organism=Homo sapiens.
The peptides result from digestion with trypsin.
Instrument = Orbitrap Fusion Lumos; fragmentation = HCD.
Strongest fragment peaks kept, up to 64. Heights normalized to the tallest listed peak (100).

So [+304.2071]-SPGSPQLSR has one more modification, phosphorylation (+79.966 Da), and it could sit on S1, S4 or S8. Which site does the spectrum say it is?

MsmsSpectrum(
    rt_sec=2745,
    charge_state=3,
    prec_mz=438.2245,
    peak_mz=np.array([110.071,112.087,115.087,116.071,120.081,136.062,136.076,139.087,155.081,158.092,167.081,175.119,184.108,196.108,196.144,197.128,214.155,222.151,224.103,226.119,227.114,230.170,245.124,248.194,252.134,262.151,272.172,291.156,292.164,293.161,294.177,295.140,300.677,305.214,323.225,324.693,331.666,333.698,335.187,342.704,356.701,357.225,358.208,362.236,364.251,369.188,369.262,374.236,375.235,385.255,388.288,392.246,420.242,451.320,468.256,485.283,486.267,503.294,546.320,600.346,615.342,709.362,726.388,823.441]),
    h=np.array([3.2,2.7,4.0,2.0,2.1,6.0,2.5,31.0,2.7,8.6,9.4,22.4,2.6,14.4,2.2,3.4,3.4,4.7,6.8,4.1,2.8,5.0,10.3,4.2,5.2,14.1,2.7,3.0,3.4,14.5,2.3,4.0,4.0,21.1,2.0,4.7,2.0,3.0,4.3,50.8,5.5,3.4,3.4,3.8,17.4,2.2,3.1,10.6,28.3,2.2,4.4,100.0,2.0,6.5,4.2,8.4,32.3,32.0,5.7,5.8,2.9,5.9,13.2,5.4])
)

The peptide is [+304.2071]-SPGS[+79.9663]PQLSR, with the modification on S4. There is a fit between b1 at 392.246 and b3 at 546.320 and S4, and none between b1 at 392.246 and b3 at 546.320 and S1. The signal assigned to y2 at 262.151, y3 at 375.235 and y4 at 503.294 is compatible with S4 and not with S8.

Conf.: confident, 99%
Ions assigned:
175.119,y1
262.151,y2
375.235,y3
503.294,y4
600.346,y5
300.677,y5++
392.246,b1
546.320,b3
158.092,y1-NH3
245.124,y2-NH3
357.225,y3-H2O
358.208,y3-NH3
485.283,y4-H2O
486.267,y4-NH3
292.164,y5-NH3++
335.187,y6-H3PO4++
726.388,y7-H3PO4
823.441,y8-H3PO4
615.342,b4-H3PO4
364.251,a1
155.081,internal PG
226.119,internal PQ
112.087,immonium R-NH3
305.214,intact tag